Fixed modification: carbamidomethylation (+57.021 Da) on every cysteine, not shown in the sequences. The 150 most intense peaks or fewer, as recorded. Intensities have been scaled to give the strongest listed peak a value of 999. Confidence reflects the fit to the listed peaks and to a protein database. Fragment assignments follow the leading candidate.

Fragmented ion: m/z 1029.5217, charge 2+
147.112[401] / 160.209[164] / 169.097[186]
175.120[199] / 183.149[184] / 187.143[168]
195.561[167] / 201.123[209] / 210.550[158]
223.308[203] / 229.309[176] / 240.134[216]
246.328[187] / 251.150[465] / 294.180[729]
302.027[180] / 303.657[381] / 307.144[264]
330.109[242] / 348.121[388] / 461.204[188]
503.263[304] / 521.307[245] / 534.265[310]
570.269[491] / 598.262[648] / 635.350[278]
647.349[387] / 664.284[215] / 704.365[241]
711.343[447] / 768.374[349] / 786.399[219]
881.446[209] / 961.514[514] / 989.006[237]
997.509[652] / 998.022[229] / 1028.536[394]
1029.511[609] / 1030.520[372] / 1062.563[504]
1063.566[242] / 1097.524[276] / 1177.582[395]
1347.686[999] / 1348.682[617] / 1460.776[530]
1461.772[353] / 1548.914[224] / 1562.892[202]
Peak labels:
147.112  y1 +K
294.180  y2 +F
521.307  y4 +NI
635.350  y5 +N
961.514  y8 +PTQ
1062.563  y9 +T
1177.582  y10 +D
1347.686  y12 +GI
1460.776  y13 +L
348.121  b3 +EAM[+15.9949]
461.204  b4 +L
598.262  b5 +H
711.343  b6 +L
768.374  b7 +G
881.446  b8 +I
1097.524  b10 +DT
330.109  b3-H2O
534.265  b5-CH4SO
647.349  b6-CH4SO
570.269  a5
1029.511  prec²⁺
251.150  int. LH
1063.566  y9+i
1348.682  y12+i
1461.772  y13+i
Match: EAM[+15.9949]LHLGIDTPTQNNIFK [0.99]
PTMs: oxidation on M3
Calculated mass: 2057.0252 Da
Mass error: +1.8 ppm
Explained intensity: 63%
Cleavages seen: 12 of 17
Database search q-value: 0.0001
Protein: Unconventional myosin-XIX (MYO19, Q96H55)
Protein positions: 281-298
Order not shown by the fragments: E1-M3, P11-Q13, N15-I16

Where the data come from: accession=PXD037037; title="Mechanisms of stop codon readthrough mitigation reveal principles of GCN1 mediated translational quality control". Species in the dataset: Caenorhabditis elegans and Homo sapiens. Protein cleavage by trypsin. Mass spectrometer Q Exactive HF, fragmentation HCD.